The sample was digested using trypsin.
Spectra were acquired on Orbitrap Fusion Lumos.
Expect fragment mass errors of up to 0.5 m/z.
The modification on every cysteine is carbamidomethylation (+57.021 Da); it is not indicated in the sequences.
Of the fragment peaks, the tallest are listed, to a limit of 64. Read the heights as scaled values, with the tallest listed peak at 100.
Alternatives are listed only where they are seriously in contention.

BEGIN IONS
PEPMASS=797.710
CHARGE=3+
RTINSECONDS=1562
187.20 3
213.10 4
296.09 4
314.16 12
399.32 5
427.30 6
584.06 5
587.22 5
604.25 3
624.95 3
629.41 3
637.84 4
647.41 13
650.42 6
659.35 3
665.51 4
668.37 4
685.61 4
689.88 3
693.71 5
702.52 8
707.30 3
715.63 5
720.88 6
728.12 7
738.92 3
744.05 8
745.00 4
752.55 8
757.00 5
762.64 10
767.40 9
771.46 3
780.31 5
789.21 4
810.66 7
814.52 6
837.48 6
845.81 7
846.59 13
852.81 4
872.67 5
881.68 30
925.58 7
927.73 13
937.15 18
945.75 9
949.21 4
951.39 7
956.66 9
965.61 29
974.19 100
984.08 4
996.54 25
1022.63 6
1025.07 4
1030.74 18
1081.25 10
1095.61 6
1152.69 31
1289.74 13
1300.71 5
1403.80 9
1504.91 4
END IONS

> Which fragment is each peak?
647.41: y6
762.64: y7 +D
925.58: y8 +Y
996.54: y9 +A
1095.61: y10 +V
1152.69: y11 +G
1289.74: y12 +H
1403.80: y13 +N
702.52: y13 2+
1504.91: y14 +T
810.66: y15 2+ +D
881.68: y17 2+ +AA
945.75: y18 2+ +Q
974.19: y19 2+ +G
1030.74: y20 2+ +I
1081.25: y21 2+ +T
629.41: y6-H2O
744.05: y14-H2O 2+
213.10: b2-H2O
314.16: b3-H2O
427.30: b4-H2O

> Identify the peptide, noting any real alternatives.
ETTIGQAADTNHGVAYDSNTAVR [near certain, 99%]

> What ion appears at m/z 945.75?
mz=945.75; ion=y18 2+; description=the last 18 residues (QAADTNHGVAYDSNTAVR), charge 2+

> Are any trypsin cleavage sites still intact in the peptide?
No, none.